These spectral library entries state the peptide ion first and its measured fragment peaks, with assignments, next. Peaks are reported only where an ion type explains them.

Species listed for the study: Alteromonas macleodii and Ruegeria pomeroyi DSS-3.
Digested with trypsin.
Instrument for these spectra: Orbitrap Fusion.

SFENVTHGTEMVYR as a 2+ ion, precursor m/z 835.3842
175.1193[45%] [y1]
207.1121[67%] [a2]
235.1078[43%] [b2]
244.0927[16%] [internal EN]
364.1509[15%] [b3]
478.1918[16%] [b4]
496.7381[11%] [y8²⁺]
547.2598[17%] [y9²⁺]
568.2941[9%] [y4]
577.2625[12%] [b5]
798.3837[13%] [y6]
855.4028[75%] [y7]
992.4682[81%] [y8]
1093.5059[100%] [y9]
Conf.: 99%

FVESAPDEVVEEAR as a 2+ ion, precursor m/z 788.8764
158.0919[1%] [y1-NH3]
175.1186[5%] [y1]
185.0919[1%] [internal PD-CO]
199.0711[5%] [internal ES-H2O]
201.1229[3%] [internal VE-CO]
213.0864[6%] [internal PD]
217.0817[2%] [internal ES]
219.1487[57%] [a2]
229.1165[4%] [internal VE]
246.1552[10%] [y2]
247.1434[29%] [b2]
298.1385[4%] [internal VES-H2O]
316.1487[2%] [internal VES]
342.1291[8%] [internal PDE]
344.1458[1%] [internal DEV]
358.1731[1%] [b3-H2O]
375.1975[6%] [y3]
376.1856[8%] [b3]
441.1966[6%] [internal PDEV]
445.2072[6%] [b4-H2O]
463.2196[3%] [b4]
504.2395[5%] [y4]
506.2603[2%] [a5]
513.2482[1%] [y9-H2O²⁺]
516.2466[3%] [b5-H2O]
522.2531[10%] [y9²⁺]
534.2556[1%] [b5]
540.2636[2%] [internal PDEVV]
557.7680[1%] [y10²⁺]
603.3073[10%] [y5]
669.3063[1%] [internal PDEVVE]
702.3758[8%] [y6]
813.4145[2%] [y7-H2O]
831.4196[16%] [y7]
929.4255[1%] [y8-NH3]
946.4449[6%] [y8]
1025.4916[1%] [y9-H2O]
1026.4701[2%] [y9-NH3]
1043.4980[100%] [y9]
1114.5352[13%] [y10]
1201.5665[25%] [y11]
1312.6045[6%] [y12-H2O]
1330.6107[23%] [y12]
1429.6858[1%] [y13]
Conf.: 99%

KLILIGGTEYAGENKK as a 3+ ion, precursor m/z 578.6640
169.1331[20%] [b3-H2O²⁺]
198.0868[12%] [internal GGT-H2O]
216.0974[10%] [internal GGT]
225.1590[10%] [b2-NH3]
242.1858[17%] [b2]
258.1077[18%] [internal AGE]
275.2075[16%] [y2]
301.1136[9%] [internal GEN]
323.6787[16%] [y6²⁺]
337.2584[13%] [b3-H2O]
340.2583[20%] [internal LIL]
355.2695[24%] [b3]
389.2502[29%] [y3]
405.2134[19%] [y7²⁺]
454.2830[12%] [b9-H2O²⁺]
460.7269[13%] [y8-H2O²⁺]
468.3535[35%] [b4]
548.7661[10%] [y10²⁺]
557.3022[16%] [y5-H2O]
575.3139[85%] [y5]
581.4370[27%] [b5]
633.8140[17%] [y12²⁺]
646.3512[100%] [y6]
690.3672[24%] [y13²⁺]
695.4814[18%] [b7]
778.5192[18%] [b8-H2O]
796.5303[19%] [b8]
803.4493[13%] [y15²⁺]
809.4149[68%] [y7]
907.5574[15%] [b9-H2O]
925.5699[42%] [b9]
938.4480[21%] [y8]
1096.5255[9%] [y10]
1153.5508[40%] [y11]
Conf.: 99%